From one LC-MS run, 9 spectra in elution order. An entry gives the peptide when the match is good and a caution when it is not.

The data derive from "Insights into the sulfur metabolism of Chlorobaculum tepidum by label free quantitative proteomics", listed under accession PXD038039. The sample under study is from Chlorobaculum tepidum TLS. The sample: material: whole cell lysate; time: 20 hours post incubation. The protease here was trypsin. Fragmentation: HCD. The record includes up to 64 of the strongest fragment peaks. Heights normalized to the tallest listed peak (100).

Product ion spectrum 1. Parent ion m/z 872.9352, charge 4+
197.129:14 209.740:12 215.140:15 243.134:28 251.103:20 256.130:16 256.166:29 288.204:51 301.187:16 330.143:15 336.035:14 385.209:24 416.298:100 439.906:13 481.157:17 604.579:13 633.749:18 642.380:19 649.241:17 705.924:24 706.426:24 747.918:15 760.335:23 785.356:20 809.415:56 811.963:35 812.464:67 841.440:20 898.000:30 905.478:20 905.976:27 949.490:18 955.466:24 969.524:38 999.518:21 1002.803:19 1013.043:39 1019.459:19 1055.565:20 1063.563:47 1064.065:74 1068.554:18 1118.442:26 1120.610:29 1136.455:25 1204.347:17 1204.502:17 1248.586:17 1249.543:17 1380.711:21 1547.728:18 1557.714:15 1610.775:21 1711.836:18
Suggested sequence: YSDDPASATN[Deamidated]GGLITSGSGNPDLEVATLRPDLRK
Match confidence: speculative, 15%
Alternative assignments: YSDDPASATNGGLITSGSGN[Deamidated]PDLEVATLRPDLRK (speculative, 10%)
The fragments leave the site open.
Neutral mass: 3487.712 Da
Ions assigned (top candidate): y3 (416.298), y12^2 (705.924), y14^2 (811.963), y18^2 (969.524), y19^2 (1013.043), y20^2 (1063.563), b2 (251.103), b4 (481.157), b6 (649.241), internal PAS (256.130), y12^2+i (706.426), y14^2+i (812.464), y20^2+i (1064.065)

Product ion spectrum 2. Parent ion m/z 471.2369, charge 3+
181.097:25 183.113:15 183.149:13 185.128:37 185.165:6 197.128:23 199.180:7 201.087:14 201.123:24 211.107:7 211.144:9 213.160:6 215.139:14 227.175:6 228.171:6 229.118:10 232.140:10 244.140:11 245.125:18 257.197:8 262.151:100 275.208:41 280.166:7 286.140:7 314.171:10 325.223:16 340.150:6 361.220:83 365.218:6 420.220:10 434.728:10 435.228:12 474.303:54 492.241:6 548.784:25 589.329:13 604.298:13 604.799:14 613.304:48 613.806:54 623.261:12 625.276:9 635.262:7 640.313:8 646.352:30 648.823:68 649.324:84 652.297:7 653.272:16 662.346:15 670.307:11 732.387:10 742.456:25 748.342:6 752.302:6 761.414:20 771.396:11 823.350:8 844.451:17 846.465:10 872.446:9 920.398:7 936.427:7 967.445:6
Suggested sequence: LAEIDSLGDLVSR and an aluminium ion in place of three protons (+23.958 Da), position not fixed by the fragments
Match confidence: good, 90%
Neutral mass: 1410.689 Da
Ions assigned: y2 (262.151), y3 (361.220), y4 (474.303), y5 (589.329), y6 (646.352), y8 (846.465), b2 (185.128), b3 (314.171), b6 (653.272), y2-H2O (244.140), y2-NH3 (245.125), y9-H2O (967.445), b6-H2O (635.262), b7-H2O (748.342), b9-H2O (920.398), a6 (625.276), internal LGD (286.140)

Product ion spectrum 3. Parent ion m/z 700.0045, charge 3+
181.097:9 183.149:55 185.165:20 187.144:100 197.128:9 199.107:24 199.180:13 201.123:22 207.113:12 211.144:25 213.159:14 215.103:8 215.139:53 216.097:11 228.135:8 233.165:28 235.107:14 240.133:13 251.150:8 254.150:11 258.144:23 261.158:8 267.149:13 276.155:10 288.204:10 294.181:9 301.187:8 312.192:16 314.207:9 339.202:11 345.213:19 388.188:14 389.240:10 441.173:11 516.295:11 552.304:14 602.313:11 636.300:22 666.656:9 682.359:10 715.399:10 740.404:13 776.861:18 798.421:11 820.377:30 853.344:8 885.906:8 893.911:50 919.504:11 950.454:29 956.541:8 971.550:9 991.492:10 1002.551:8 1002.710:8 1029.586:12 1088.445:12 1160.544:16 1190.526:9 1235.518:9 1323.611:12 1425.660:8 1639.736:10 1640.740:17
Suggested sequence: TPIFSGATYTEVQEYLEK plus a sodium ion in place of a proton (+21.982 Da), site not determined
Match confidence: good, 90%
Neutral mass: 2096.992 Da
Ions assigned: y2 (276.155), y3 (389.240), y4 (552.304), y9 (1160.544), y10 (1323.611), y13^2 (776.861), y14 (1639.736), y14^2 (820.377), y15^2 (893.911), y16^2 (950.454), b2 (199.107), b3 (312.192), b11 (1190.526), y2-H2O (258.144), b2-H2O (181.097), b3-H2O (294.181), internal SGA (216.097), y14+i (1640.740)

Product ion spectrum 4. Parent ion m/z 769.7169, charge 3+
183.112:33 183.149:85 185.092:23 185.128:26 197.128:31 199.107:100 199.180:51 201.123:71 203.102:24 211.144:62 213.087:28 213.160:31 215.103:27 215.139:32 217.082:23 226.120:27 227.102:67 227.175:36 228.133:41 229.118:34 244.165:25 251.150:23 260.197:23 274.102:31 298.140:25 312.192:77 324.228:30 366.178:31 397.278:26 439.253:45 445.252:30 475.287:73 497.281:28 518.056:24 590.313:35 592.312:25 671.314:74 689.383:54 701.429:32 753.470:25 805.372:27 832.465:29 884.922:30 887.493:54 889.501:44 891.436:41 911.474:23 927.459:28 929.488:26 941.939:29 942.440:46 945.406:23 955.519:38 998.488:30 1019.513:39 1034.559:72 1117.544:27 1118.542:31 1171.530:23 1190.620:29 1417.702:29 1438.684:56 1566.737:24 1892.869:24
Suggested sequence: TPLLDVTEPEWDSLVDTNLK plus a sodium ion in place of a proton (+21.982 Da), site not determined
Match confidence: good, 90%
Neutral mass: 2306.129 Da
Ions assigned: y2 (260.197), y4 (475.287), y5 (590.313), y6 (689.383), y8 (889.501), y8^2 (445.252), y10 (1190.620), y11^2 (671.314), y12 (1438.684), y16^2 (941.939), y17^2 (998.488), b2 (199.107), b3 (312.192), b10 (1117.544), internal PLL (324.228), internal PLLD (439.253), y16^2+i (942.440), b10+i (1118.542)

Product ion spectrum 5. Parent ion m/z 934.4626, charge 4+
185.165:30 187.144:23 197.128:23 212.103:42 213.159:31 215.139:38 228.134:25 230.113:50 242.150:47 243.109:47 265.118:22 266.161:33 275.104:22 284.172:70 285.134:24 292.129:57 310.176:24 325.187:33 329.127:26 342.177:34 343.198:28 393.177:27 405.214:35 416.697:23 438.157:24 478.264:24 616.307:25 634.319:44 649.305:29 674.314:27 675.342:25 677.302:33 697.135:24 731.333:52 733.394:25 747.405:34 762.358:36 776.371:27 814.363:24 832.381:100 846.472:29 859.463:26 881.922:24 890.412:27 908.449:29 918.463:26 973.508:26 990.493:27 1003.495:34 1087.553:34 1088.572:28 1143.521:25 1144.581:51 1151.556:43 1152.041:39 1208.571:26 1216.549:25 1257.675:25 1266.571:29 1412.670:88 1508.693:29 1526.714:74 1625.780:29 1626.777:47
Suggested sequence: IGATYQLVQNMTLGATYFHVNPVD[Dehydrated]SSLTGSTSDHK
Match confidence: speculative, 20%
Alternative assignments: IGATYQLVQNMTLGATYFHVNPVDS[Dehydrated]SLTGSTSDHK (speculative, 10%); IGATYQLVQNMTLGATYFHVNPVDSS[Dehydrated]LTGSTSDHK (speculative, 10%)
The fragments leave the site open.
Neutral mass: 3733.821 Da
Ions assigned (top candidate): y2 (284.172), y6 (674.314), y7 (731.333), y8 (832.381), y8^2 (416.697), y12 (1216.549), y14 (1412.670), y15 (1526.714), y16 (1625.780), y17^2 (881.922), b3 (242.150), b4 (343.198), b6 (634.319), b7 (747.405), b8 (846.472), b10 (1088.572), y2-H2O (266.161), y5-H2O^2 (285.134), y8-H2O (814.363), y13-H2O^2 (649.305), y15-H2O (1508.693), b4-H2O (325.187), b6-H2O (616.307), internal LV-CO (185.165), internal TL-CO (187.144), internal PV (197.128), internal NP (212.103), internal LV (213.159), internal TL (215.139), internal VQ (228.134), internal GAT (230.113), internal QN (243.109), internal TY (265.118), internal YQ (292.129), internal VQN (342.177), internal TYQ (393.177), internal YQL (405.214), y16+i (1626.777)

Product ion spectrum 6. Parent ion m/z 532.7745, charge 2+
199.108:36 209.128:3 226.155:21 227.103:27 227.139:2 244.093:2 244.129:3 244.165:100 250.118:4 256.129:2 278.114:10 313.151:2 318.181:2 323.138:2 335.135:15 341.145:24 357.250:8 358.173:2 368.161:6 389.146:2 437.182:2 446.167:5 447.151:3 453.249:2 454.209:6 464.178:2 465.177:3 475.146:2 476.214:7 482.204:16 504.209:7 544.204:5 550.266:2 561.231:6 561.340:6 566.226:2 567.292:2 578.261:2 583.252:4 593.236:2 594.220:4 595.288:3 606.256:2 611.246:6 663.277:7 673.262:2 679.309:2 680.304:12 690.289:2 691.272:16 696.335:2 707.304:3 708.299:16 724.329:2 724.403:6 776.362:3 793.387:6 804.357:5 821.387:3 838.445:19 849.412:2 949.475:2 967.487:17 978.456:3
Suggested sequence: PENYGFIPK
Match confidence: firm, 99%
Bond coverage: 7 of 8
Neutral mass: 1063.534 Da
Ions assigned: y2 (244.165), y3 (357.250), y5 (561.340), y6 (724.403), y7 (838.445), y8 (967.487), b2 (227.103), b3 (341.145), b4 (504.209), b5 (561.231), b6 (708.299), b7 (821.387), y2-H2O (226.155), y2-NH3 (227.139), y8-H2O (949.475), b3-H2O (323.138), b5-NH3 (544.204), b6-H2O (690.289), b6-NH3 (691.272), b7-NH3 (804.357), a2 (199.108), a3 (313.151), a4 (476.214), a6 (680.304), a7 (793.387), internal EN (244.093), internal NY-CO (250.118), internal NY (278.114), internal GFI (318.181), internal NYG (335.135), internal YGF (368.161), internal ENYG (464.178), internal NYGF (482.204)

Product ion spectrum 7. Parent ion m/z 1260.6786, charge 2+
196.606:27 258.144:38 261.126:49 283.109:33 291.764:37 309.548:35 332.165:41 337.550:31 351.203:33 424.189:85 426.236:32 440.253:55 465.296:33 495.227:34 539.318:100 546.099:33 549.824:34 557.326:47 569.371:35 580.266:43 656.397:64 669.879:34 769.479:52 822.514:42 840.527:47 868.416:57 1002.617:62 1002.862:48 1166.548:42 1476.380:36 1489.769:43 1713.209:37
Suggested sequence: SGIVTVVLAKPGDAVSAAQALM[Oxidation]YIE via the M+1 peak
Match confidence: tentative, 50%
Alternative assignments: SGIVTVVLAKP[Oxidation]GDAVSAAQALMYIE via the M+1 peak (speculative, 10%)
The fragments leave the site open.
Neutral mass: 2519.343 Da (M+1 peak)
Ions assigned (top candidate): b3 (258.144), b6 (557.326), b7 (656.397), b8 (769.479), b5-H2O (440.253), b6-H2O (539.318), b9-H2O (822.514), internal ALM[Oxidation] (332.165), internal LM[Oxidation]Y (424.189), internal ALM[Oxidation]Y (495.227)

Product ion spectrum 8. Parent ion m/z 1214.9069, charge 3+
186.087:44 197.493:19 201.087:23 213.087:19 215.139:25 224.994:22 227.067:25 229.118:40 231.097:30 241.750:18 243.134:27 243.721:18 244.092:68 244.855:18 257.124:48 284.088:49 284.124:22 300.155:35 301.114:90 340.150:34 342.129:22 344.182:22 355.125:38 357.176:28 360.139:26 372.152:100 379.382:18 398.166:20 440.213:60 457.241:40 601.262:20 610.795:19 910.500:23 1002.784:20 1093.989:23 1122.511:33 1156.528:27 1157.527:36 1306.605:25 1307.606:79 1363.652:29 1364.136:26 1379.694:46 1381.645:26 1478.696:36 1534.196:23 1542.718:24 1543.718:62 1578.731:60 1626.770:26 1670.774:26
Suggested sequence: LDLAFTMSSGAIDSYKTTM[Oxidation]LGQTYDYAYPSVSK via the M+2 peak
Match confidence: tentative, 45%
Alternative assignments: LDLAFTM[Oxidation]SSGAIDSYKTTMLGQTYDYAYPSVSK via the M+2 peak (speculative, 5%)
The fragments leave the site open.
Neutral mass: 3641.699 Da (M+2 peak)
Ions assigned (top candidate): y13 (1478.696), y25^2 (1381.645), b2 (229.118), b24^2 (1306.605), b25^2 (1364.136)

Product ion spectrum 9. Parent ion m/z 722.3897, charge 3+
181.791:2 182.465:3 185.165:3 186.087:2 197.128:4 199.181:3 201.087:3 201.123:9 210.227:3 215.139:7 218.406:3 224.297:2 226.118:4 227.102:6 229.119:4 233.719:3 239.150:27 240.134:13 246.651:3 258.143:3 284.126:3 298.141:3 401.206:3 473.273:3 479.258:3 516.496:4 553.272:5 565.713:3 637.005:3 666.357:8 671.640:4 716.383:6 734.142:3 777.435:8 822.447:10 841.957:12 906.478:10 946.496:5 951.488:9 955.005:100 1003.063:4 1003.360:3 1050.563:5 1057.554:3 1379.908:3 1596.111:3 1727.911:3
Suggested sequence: QKPEELAAILVEGVLSGAYR and a sodium ion in place of a proton (+21.982 Da), position not fixed by the fragments
Match confidence: tentative, 40%
Neutral mass: 2164.147 Da
Ions assigned: y5 (553.272), y6 (666.357), y8 (822.447), y9 (951.488), y10 (1050.563), y16^2 (841.957), y17^2 (906.478), y18^2 (955.005), y18^3 (637.005), y18-NH3^2 (946.496), b2-H2O (239.150), b2-NH3 (240.134), parent-H2O^3 (716.383), internal LS (201.123), internal PE (227.102), internal VE (229.119), internal LSG (258.143)